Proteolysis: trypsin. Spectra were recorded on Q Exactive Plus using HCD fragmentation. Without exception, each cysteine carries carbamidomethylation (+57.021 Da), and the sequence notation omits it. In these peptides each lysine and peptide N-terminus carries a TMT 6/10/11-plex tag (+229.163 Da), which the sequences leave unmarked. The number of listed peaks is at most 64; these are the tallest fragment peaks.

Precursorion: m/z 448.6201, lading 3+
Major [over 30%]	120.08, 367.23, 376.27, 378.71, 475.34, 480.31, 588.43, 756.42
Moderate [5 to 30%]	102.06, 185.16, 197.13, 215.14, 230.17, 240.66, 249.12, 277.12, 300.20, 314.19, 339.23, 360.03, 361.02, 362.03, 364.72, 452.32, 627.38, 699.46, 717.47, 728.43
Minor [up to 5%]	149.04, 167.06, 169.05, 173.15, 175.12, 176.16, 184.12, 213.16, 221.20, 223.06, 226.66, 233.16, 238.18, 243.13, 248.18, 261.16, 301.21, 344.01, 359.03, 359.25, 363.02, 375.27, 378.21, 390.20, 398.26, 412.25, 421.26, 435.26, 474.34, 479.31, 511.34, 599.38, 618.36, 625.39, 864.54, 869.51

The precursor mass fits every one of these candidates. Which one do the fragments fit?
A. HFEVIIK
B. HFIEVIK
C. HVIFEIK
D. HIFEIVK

(D)
b and y ions that find a matching peak: 3 for A, 9 for B, 3 for C and 16 for D.

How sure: confident, 99%
Assigned peaks: 376.27 -> y1; 475.34 -> y2; 238.18 -> y2(2+); 588.43 -> y3; 717.47 -> y4; 864.54 -> y5; 367.23 -> b1; 184.12 -> b1(2+); 480.31 -> b2; 240.66 -> b2(2+); 627.38 -> b3; 314.19 -> b3(2+); 756.42 -> b4; 378.71 -> b4(2+); 869.51 -> b5; 435.26 -> b5(2+); 359.25 -> y1-17; 699.46 -> y4-18; 339.23 -> a1; 452.32 -> a2; 599.38 -> a3; 728.43 -> a4; 185.16 -> int IV-28; 213.16 -> int IV; 215.14 -> int EI-28; 233.16 -> int IF-28; 243.13 -> int EI; 249.12 -> int FE-28; 261.16 -> int IF; 277.12 -> int FE; 390.20 -> int IFE; 102.06 -> imm E; 120.08 -> imm F; 230.17 -> tag ion